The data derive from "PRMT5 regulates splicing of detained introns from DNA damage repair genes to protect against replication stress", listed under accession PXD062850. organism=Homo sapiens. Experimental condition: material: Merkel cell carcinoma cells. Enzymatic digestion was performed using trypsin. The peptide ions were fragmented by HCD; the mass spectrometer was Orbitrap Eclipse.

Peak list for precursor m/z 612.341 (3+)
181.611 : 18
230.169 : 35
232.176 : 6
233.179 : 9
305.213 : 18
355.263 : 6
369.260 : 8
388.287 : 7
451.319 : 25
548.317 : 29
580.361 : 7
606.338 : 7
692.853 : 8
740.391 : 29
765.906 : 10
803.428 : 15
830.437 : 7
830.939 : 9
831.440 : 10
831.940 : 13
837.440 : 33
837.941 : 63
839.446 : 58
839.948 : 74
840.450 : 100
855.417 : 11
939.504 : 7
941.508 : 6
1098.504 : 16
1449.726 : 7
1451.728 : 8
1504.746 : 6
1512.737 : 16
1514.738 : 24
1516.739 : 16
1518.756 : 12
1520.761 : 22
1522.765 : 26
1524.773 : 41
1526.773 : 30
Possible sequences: {"(tmtpro)-K(tmtpro)NEDC(cam)EK(tmtpro)": 0.99}
Modified residues: a TMTpro tag on the N-terminus, a TMTpro tag on K1, carbamidomethylation on C5 and a TMTpro tag on K7; Share of listed intensity explained: 18%; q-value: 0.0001; From protein: U3 small nucleolar RNA-associated protein NOL7 (NOL7, Q9UMY1); Protein positions: 145-151; Measured neutral mass: 1834.001 Da; Residues whose order the peaks leave open: N2-E3
Matched peaks: tag ion 305.21, b1 2+ 369.26, y1 451.32, b4 2+ 548.32, y2 580.36, parent-H2O 3+ 606.34, b6 2+ 692.85, y3 740.39, y4 855.42, y6 1098.50